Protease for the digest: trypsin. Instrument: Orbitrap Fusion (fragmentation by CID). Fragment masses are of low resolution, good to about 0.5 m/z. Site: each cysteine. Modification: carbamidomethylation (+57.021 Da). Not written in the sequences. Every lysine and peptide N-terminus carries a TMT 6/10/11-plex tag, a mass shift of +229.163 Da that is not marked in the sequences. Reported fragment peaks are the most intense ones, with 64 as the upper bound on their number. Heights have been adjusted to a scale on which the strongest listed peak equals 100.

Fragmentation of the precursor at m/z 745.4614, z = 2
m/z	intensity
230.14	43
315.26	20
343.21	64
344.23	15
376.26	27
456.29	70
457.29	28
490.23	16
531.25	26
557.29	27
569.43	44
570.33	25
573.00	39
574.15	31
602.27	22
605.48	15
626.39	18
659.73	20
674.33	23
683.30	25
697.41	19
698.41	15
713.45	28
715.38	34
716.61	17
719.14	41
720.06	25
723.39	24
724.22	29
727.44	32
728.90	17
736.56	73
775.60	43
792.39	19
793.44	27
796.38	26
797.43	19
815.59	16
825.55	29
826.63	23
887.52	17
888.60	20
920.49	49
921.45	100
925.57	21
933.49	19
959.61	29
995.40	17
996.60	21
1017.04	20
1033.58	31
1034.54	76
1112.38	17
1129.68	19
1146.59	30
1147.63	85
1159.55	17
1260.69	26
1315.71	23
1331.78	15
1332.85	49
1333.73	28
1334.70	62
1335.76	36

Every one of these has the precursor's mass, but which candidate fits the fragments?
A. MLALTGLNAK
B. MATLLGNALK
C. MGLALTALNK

C, sequence MGLALTALNK.

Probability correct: 98%
What each peak is:
- y1, 376.26
- y2, 490.23
- y4, 674.33
- y5, 775.60
- y6, 888.60
- y7, 959.61
- y9, 1129.68
- b3, 531.25
- b4, 602.27
- b5, 715.38
- b7, 887.52
- b5-H2O, 697.41
- prec-H2O(2+), 736.56